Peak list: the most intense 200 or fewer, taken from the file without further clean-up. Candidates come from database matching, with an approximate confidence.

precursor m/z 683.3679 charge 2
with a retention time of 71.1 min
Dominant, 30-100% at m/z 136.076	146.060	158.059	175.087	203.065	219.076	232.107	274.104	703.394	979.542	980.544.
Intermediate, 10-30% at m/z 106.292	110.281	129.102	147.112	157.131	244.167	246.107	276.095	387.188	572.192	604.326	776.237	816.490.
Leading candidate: SDALYLVQESIK - near certain
Mods: none
Elemental formula: C61H100N14O21
Calculated mass: 1364.7187 Da
Explained intensity: 60%
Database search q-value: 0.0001
Protein's organism: Streptococcus pneumoniae
Order taken from the database: S1-D2, Q8-I11
Ions assigned: 129.102 (y1-H2O); 136.076 (imm(Y)); 147.112 (y1); 203.065 (b2); 246.107 (a3); 274.104 (b3); 387.188 (b4); 604.326 (y5); 703.394 (y6); 816.490 (y7); 979.542 (y8); 980.544 (y8 isotope)

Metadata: This one is from Streptococcus pneumoniae TIGR4. Proteolysis was carried out with trypsin. Spectra from Q Exactive HF.